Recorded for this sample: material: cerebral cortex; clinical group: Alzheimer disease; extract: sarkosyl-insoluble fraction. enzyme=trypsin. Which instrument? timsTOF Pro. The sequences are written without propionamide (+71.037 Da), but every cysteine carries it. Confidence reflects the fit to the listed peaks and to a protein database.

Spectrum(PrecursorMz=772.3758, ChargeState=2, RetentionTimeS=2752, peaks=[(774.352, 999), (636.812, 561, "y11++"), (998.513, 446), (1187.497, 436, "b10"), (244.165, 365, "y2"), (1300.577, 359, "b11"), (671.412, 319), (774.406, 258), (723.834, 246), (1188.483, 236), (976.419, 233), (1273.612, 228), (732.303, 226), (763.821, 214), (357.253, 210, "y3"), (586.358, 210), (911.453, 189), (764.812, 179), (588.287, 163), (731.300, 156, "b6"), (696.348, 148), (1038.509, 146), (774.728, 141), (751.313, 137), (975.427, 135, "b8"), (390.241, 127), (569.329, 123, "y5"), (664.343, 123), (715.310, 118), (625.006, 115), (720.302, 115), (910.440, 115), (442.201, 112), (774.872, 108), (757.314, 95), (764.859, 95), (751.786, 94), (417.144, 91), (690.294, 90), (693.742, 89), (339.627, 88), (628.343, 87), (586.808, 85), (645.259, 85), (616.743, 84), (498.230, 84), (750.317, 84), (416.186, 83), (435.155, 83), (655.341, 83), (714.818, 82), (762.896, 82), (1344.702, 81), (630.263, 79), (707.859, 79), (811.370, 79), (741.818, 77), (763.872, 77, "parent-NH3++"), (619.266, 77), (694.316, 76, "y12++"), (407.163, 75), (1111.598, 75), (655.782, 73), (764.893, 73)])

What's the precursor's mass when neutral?
M = (m/z − 1.00728) × 2 = 1542.737 Da.

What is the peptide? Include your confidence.
RDENESPFPDIPK - 99%

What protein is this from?
Protein mono-ADP-ribosyltransferase PARP4 (PARP4, Q9UKK3), residues 1181 to 1193.